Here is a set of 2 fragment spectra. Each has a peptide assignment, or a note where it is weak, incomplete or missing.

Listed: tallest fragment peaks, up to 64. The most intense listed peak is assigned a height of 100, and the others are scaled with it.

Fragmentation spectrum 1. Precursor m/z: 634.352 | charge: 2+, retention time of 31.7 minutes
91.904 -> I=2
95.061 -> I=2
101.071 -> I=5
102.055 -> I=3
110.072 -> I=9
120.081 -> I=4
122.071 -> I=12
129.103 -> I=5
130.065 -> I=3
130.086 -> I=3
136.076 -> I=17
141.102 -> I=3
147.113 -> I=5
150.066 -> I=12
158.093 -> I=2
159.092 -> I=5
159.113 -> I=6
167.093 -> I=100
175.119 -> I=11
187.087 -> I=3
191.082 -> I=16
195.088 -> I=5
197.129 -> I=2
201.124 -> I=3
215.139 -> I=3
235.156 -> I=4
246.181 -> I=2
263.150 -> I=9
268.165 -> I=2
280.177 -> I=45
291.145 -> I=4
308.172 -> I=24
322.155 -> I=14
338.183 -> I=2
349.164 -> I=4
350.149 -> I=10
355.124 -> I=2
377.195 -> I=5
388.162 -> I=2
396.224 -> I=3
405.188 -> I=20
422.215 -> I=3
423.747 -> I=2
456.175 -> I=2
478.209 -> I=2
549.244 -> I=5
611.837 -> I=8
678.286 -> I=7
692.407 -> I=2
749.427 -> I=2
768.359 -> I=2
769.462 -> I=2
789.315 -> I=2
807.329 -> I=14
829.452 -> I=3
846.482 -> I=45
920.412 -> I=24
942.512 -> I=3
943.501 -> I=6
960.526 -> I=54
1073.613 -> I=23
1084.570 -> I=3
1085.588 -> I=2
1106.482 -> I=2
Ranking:
  H[Carbamidomethyl]LNPGLQLYR (55%)
  [Carbamidomethyl]-HLNPGLQLYR (35%)
The doubt is over which residue is modified.
Protein's organism: Homo sapiens | Precursor neutral mass: 1266.689 Da
Matched peaks (top candidate): 101.071 (Imm-Q), 110.072 (Imm-H), 136.076 (Imm-Y), 158.093 (y1-NH3), 167.093 (a1), 175.119 (y1), 268.165 (internal PGL), 280.177 (a2), 308.172 (b2), 338.183 (y2), 396.224 (internal PGLQ), 405.188 (b3-NH3), 422.215 (b3), 423.747 (y7 2+), 692.407 (y5), 749.427 (y6), 829.452 (y7-NH3), 846.482 (y7), 943.501 (y8-NH3), 960.526 (y8), 1073.613 (y9)

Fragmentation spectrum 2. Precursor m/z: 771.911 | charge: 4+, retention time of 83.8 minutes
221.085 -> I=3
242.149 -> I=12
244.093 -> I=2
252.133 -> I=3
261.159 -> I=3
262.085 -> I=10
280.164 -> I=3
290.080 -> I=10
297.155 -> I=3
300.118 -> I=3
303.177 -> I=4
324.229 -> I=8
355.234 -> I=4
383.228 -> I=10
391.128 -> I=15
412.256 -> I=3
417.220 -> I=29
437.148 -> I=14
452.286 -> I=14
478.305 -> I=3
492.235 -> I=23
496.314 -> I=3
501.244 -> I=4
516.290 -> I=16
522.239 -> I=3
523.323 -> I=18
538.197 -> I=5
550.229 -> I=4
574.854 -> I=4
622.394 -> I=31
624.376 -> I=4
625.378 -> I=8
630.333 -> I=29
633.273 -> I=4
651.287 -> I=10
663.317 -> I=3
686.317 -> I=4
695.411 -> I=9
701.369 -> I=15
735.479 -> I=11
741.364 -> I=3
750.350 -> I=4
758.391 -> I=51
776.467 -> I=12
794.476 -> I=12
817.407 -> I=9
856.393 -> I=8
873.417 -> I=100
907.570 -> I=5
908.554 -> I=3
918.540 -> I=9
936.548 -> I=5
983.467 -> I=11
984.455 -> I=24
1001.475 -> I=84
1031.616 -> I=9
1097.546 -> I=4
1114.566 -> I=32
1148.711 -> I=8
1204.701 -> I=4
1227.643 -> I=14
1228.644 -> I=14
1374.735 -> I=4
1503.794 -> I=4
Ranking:
  ATPLIQAVLGGSLVTC[Carbamidomethyl]EFLLQN[Deamidated]GANVNQR (99%)
Protein's organism: Homo sapiens | Precursor neutral mass: 3083.615 Da | Order not shown by the fragments: A1-L4, G10-E17, Q28-R29
Matched peaks: 242.149 (a3), 244.093 (internal QN[Deamidated]), 252.133 (b3-H2O), 261.159 (internal FL), 262.085 (internal TC[Carbamidomethyl]), 290.080 (internal C[Carbamidomethyl]E), 303.177 (y2), 324.229 (internal PLI), 355.234 (a4), 383.228 (b4), 391.128 (internal TC[Carbamidomethyl]E), 412.256 (internal IQAV), 417.220 (y3), 437.148 (internal C[Carbamidomethyl]EF), 452.286 (internal PLIQ), 478.305 (b5-H2O), 496.314 (b5), 501.244 (y9 2+), 516.290 (y4), 523.323 (internal PLIQA), 538.197 (internal TC[Carbamidomethyl]EF), 622.394 (internal PLIQAV), 624.376 (b6), 630.333 (y5), 695.411 (b7), 701.369 (y6), 741.364 (y7-NH3), 758.391 (y7), 776.467 (b8-H2O), 794.476 (b8), 856.393 (y8-NH3), 873.417 (y8), 907.570 (b9), 984.455 (y9-NH3), 1001.475 (y9), 1097.546 (y10-NH3), 1114.566 (y10), 1204.701 (b13-NH3), 1227.643 (y11), 1228.644 (y11 M+1), 1374.735 (y12)

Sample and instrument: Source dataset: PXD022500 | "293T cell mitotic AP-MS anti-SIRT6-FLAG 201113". Biological source: Homo sapiens. The sample: strain: HEK293T; material: cells; treatment: paclitaxel (mitotic arrest); time: mitosis; medium: DMEM with 10% fetal bovine serum; extract: anti-FLAG immunoprecipitation, in-gel digest. Proteins were cut into peptides with trypsin. The peptide ions were fragmented by HCD; the mass spectrometer was Q Exactive HF.